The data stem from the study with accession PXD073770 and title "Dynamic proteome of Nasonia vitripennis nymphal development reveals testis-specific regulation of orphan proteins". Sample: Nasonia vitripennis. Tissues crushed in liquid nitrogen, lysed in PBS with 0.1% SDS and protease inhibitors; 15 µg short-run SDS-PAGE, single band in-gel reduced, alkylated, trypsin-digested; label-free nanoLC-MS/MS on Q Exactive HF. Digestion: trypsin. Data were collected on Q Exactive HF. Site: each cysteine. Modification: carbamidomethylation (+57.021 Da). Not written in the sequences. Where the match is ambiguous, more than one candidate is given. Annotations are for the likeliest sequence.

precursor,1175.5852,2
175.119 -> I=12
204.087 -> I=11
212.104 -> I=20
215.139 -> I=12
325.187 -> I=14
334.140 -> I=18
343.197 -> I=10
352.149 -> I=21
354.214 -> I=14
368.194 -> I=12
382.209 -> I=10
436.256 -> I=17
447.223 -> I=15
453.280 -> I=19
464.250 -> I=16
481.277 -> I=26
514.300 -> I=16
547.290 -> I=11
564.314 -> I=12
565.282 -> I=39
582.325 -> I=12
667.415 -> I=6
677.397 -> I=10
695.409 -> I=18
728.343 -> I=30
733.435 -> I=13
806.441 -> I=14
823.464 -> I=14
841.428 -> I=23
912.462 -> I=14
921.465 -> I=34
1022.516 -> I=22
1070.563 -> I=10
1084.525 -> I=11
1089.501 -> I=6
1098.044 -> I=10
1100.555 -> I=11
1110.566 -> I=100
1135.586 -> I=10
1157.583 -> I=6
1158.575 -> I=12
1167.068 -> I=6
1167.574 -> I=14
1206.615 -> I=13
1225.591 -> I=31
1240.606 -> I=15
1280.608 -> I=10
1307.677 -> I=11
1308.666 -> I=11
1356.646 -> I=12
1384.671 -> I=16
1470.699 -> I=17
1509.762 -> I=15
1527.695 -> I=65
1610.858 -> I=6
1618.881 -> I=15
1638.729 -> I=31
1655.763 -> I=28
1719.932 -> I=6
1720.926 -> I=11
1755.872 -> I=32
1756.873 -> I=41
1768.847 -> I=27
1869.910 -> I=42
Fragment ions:
1110.566: y10+
1527.695: y14+
1869.910: y17+
565.282: y5+
1638.729: y15-NH3+
1225.591: y11+
728.343: y6+
1655.763: y15+
1768.847: y16+
481.277: b5+
841.428: y7+
352.149: int(YST)
212.104: int(PN)
453.280: a5+
334.140: int(YST-H2O)
695.409: b7+
1470.699: y13+
464.250: b5-NH3+
1509.762: b15+
1240.606: b12+
1167.574: p-NH3++ isotope
823.464: b8+
325.187: int(PNI)
806.441: b8-NH3+
912.462: y8+
215.139: int(IT)
564.314: b6-H2O+
582.325: b6+
1356.646: y12+
368.194: b4+
677.397: b7-H2O+
343.197: int(TLQ)
382.209: int(GPNI)
667.415: a7+
1167.068: p-NH3++
First choice: VGPNITLQGNMDPTALYSTTEK
P(correct): 0.99
Modified residues: none
Formula: C101H164N26O36S
Theoretical neutral mass: 2349.1522 Da
Error: +1.5 ppm
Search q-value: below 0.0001
Precursor neutral mass: 2349.156 Da